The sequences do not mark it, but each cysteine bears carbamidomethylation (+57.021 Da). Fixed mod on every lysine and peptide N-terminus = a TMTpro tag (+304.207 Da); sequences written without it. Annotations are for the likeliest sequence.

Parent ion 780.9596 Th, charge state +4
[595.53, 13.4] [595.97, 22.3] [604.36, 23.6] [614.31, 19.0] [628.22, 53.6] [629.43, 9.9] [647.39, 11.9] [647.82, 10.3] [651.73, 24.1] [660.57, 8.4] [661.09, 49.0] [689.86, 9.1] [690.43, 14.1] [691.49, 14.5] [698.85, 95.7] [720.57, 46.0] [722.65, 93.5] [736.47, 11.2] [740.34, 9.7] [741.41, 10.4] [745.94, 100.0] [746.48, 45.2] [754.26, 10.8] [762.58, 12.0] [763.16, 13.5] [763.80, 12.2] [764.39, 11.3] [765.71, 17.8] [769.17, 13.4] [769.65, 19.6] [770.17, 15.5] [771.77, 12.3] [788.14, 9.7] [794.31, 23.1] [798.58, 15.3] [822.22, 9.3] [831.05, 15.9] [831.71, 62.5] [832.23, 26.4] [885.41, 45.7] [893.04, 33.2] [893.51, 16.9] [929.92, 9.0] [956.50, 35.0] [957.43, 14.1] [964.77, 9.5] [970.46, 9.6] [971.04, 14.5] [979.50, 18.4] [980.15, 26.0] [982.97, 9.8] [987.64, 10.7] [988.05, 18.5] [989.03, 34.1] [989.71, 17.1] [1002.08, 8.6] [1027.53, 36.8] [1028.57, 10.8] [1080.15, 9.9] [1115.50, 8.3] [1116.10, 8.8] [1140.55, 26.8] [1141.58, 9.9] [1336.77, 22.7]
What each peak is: 628.22 [y5]; 741.41 [y6]; 885.41 [y8]; 956.50 [y9]; 1027.53 [y10]; 1140.55 [y11]; 1336.77 [y13]; 1002.08 [y16²⁺]; 1080.15 [y18²⁺]; 720.57 [y18³⁺]; 1116.10 [y19²⁺]; 604.36 [b3]; 893.04 [b11²⁺]; 661.09 [b13³⁺]; 698.85 [b14³⁺]; 722.65 [b15³⁺]; 746.48 [b16³⁺]; 957.43 [y9+i]; 1028.57 [y10+i]; 1141.58 [y11+i]
Proposed peptides:
- TVVWTAGVKPHPVLAASGLPLNER [99%]
Modified residues: only the fixed ones; Monoisotopic mass: 3119.8105 Da; Precursor mass error: -0.4 ppm; Share of listed intensity explained: 47%; Cleavages seen: 11 of 23; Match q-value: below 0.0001; Protein: NADH dehydrogenase (KY5_3851c, A0A291QAY0)

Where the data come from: The sample was obtained from Streptomyces formicae. Recorded for this sample: material: whole-cell biomass; medium: SFM agar; time: 5 days growth. Protease for the digest: trypsin. The spectra come from Orbitrap Eclipse, and fragmentation was by CID. Low-resolution MS/MS; allow 0.5 m/z on fragment masses.